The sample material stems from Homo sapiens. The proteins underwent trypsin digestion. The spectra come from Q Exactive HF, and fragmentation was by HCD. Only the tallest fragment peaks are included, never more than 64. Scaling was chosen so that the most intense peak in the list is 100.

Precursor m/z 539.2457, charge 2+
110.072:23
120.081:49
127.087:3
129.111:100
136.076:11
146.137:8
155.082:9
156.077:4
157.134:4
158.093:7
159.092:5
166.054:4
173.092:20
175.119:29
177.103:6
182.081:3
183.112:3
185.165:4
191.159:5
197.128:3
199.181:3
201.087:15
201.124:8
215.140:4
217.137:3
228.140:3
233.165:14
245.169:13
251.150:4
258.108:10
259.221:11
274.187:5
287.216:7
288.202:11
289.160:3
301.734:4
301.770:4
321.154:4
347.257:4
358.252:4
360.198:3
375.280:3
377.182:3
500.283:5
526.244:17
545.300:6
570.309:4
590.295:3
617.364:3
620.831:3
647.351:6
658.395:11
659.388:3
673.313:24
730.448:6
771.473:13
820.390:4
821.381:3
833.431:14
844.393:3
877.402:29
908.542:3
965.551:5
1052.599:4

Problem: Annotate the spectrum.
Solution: 175.119 is y_1 +R; 526.244 is y_4 +GMY; 673.313 is y_5 +F; 877.402 is y_7 +GF; 201.087 is b_2 +AE; 258.108 is b_3 +G; 158.093 is y_1-NH3; 321.154 is y_2-NH3; 173.092 is a_2; 120.081 is F immonium; 136.076 is Y immonium

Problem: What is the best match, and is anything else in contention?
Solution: AEGFFGMYR
How sure: 99%

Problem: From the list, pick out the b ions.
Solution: b2 and b3.

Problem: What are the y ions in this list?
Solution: y1, y4, y5 and y7.

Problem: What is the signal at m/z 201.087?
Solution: m/z 201.087 is labelled b_2, which refers to the first 2 residues (AE), charge 1+.